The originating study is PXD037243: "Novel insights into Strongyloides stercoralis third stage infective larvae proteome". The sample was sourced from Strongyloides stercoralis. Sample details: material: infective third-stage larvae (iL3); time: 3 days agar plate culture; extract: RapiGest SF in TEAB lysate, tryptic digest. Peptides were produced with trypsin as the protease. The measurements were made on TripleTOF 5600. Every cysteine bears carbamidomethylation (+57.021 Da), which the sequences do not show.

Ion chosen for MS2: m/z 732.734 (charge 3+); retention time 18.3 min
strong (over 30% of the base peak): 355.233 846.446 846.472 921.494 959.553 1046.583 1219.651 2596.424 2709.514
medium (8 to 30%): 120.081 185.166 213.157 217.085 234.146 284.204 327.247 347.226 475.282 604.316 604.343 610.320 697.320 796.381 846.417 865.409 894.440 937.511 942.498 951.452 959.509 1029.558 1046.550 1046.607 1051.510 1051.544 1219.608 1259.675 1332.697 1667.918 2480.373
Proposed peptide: LVAAPINEENVSLIEEQLSK (confidence 50%) or LVAAPLNEENVSLIEEQLSK (confidence 50%)
The I/L forms fit the peaks equally well.
Precursor neutral mass: 2195.180 Da
Peak assignments (top candidate):
ion	m/z
a2	185.166
b2	213.157
y2	234.146
y3	347.226
b4	355.233
y4	475.282
int PINEEN	697.320
y7	846.446
y16 2+	921.494
b9	937.511
y8-NH3	942.498
y8	959.553
y9-NH3	1029.558
y9	1046.583
b10	1051.544
b12-H2O	1219.651
y11	1259.675
b13-H2O	1332.697